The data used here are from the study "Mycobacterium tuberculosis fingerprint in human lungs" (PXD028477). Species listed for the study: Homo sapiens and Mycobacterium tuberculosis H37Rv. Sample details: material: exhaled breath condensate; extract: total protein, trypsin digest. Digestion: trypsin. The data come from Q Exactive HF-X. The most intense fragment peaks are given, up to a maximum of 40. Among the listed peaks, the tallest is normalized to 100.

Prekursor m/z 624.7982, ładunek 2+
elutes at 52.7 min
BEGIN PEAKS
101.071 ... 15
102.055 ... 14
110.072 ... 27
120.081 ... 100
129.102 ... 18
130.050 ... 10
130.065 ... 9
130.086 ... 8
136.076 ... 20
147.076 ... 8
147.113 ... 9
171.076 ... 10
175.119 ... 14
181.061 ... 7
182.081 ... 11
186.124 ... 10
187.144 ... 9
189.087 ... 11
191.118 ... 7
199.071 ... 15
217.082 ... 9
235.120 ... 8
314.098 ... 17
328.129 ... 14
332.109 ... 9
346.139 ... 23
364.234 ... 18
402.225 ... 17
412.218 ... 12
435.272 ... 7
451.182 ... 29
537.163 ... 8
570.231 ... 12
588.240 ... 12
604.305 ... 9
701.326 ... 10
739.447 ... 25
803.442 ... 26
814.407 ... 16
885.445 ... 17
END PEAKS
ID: ESFALLHPDGY [high]
Molecular formula: C58H81N13O18
Calculated monoisotopic mass: 1247.5823 Da
Matched intensity: 57%
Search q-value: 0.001
Protein match: N-acetyltransferase Eis (eis, P9WFK7)
Residues: 213-223
Organism: Mycobacterium tuberculosis
Observed mass: 1247.582 Da
Specificity: one end was not made by the enzyme
Residues the ladder does not order: E1-S2, P8-G10
Labelled peaks: a1 (102.055), H immonium (110.072), F immonium (120.081), Y immonium (136.076), y1 (182.081), a2 (189.087), b2-18 (199.071), b2 (217.082), internal-HP (235.120), b3-18 (346.139), internal-LLH (364.234), internal-ALLH (435.272), y4 (451.182), y5-18 (570.231), y5 (588.240), y6 (701.326), y7 (814.407), y8 (885.445)